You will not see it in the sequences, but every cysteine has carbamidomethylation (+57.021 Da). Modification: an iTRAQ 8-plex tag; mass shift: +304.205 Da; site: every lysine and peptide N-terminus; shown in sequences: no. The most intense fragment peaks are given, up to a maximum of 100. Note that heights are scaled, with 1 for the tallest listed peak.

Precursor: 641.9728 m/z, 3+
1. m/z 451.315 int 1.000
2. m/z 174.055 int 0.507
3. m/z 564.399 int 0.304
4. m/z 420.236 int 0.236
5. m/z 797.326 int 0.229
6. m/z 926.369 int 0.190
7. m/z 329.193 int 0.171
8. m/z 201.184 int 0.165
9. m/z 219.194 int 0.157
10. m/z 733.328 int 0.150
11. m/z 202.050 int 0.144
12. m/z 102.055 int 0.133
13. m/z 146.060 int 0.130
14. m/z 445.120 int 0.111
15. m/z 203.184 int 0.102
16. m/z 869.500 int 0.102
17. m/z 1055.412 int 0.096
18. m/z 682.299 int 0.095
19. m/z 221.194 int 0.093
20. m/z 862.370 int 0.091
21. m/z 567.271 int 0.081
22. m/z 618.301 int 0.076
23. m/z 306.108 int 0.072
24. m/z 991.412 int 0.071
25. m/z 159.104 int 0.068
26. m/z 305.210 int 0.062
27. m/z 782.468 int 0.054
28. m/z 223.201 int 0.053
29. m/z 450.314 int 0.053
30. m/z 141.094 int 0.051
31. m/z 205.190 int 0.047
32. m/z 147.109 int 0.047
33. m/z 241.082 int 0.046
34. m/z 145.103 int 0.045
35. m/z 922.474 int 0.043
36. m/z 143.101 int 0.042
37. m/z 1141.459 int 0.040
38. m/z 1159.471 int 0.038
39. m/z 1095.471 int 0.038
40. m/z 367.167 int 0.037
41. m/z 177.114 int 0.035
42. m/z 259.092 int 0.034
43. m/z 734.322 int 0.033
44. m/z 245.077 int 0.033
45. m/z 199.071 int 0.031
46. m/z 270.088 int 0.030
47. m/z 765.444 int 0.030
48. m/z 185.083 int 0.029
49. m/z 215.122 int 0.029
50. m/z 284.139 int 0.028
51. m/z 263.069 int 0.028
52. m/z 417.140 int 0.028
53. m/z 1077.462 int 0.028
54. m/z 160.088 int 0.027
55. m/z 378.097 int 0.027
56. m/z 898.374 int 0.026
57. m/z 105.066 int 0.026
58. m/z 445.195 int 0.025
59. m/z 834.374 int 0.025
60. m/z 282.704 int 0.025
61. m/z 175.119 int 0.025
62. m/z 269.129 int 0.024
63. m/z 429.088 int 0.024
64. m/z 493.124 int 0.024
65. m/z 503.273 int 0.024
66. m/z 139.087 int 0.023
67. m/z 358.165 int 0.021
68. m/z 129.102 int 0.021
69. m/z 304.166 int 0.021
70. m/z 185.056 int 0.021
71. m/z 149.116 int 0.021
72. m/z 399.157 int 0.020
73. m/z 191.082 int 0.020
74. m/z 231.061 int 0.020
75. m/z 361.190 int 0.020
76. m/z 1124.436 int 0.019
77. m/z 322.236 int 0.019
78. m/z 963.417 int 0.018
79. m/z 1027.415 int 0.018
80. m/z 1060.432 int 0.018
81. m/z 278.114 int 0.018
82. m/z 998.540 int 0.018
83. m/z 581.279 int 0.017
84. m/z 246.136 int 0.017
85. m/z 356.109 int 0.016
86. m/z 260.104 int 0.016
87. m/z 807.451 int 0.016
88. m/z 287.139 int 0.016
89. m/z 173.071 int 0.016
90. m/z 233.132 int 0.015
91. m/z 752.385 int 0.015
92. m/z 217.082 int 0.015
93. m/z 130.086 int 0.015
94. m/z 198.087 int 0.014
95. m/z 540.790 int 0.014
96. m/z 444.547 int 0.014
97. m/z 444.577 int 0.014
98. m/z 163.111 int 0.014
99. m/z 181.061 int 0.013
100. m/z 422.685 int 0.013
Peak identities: 451.315 [y1], 564.399 [y2], 420.236 [b1], 797.326 [b4], 926.369 [b5], 733.328 [b4-CH4SO], 102.055 [E immonium], 869.500 [y4], 1055.412 [b6], 682.299 [b3], 862.370 [b5-CH4SO], 567.271 [b2], 618.301 [b3-CH4SO], 991.412 [b6-CH4SO], 305.210 [whole tag], 782.468 [y3], 734.322 [b4-CH4SO isotope], 765.444 [y3-NH3], 378.097 [M[Oxidation]DD internal], 898.374 [a5], 282.704 [y2 2+], 503.273 [b2-CH4SO], 1124.436 [b7-H2O], 1027.415 [a6], 998.540 [y5]
Call: DM[Oxidation]DDEESW[Dioxidation]IK 0.90
Modified residues: oxidation on M2 and dioxidation on W8; Calculated monoisotopic mass: 1922.9029 Da; Backbone bonds with an ion: 9 of 9; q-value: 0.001; Measured neutral mass: 1922.897 Da

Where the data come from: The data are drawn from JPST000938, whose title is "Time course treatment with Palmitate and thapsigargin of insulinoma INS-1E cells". The sample derives from Rattus rattus. Proteins were cut into peptides with trypsin. Acquired on LTQ Orbitrap Velos with HCD.